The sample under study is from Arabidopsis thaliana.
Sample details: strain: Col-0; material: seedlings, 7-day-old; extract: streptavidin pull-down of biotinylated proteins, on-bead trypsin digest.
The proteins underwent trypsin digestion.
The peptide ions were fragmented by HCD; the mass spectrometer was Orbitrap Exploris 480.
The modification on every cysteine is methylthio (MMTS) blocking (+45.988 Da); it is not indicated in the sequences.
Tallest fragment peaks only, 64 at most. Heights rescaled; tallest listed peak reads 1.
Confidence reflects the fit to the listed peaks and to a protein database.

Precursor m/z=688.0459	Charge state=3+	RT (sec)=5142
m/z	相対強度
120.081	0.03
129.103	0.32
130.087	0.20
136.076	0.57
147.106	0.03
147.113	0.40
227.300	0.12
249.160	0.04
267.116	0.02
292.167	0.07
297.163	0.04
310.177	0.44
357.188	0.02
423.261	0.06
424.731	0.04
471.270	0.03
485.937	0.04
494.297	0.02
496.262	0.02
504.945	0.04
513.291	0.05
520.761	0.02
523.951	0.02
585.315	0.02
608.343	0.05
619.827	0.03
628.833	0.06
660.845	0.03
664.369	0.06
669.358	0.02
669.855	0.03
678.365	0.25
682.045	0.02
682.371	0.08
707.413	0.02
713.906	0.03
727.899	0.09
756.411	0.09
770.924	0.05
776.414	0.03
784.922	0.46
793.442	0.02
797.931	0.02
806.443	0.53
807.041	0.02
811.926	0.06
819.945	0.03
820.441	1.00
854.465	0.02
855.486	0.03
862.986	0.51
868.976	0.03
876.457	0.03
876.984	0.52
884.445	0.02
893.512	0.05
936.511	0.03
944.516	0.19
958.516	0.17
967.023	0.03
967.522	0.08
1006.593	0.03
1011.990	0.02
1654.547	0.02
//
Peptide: RAERPPWYLSVVGGALYK, almost certain
Modifications: none; Formula: C97H148N26O24; Theoretical neutral mass: 2061.1160 Da; Precursor mass error: -0.1 ppm; Matched intensity: 73%; Cleavages seen: 12 of 17; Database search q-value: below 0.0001; Precursor neutral mass: 2061.116 Da; Peptide ends: one end was not made by the enzyme
Peak labels:
- y1, 147.113
- y2, 310.177
- y3, 423.261
- y4, 494.297
- y6, 608.343
- y7, 707.413
- y9, 893.512
- y10, 1006.593
- b3, 357.188
- b4, 513.291
- b9++, 585.315
- b10++, 628.833
- b11++, 678.365
- b12++, 727.899
- b13++, 756.411
- b14++, 784.922
- b15++, 820.441
- b16++, 876.984
- b17++, 958.516
- y1-H2O, 129.103
- y1-NH3, 130.087
- y2-H2O, 292.167
- y17-H2O++, 944.516
- b4-NH3, 496.262
- b5-NH3++, 297.163
- b7-NH3, 876.457
- b10-H2O++, 619.827
- b11-H2O++, 669.358
- b11-NH3++, 669.855
- b14-NH3++, 776.414
- b15-NH3++, 811.926
- prec-H2O+++, 682.045
- prec-NH3+++, 682.371
- Y immonium, 136.076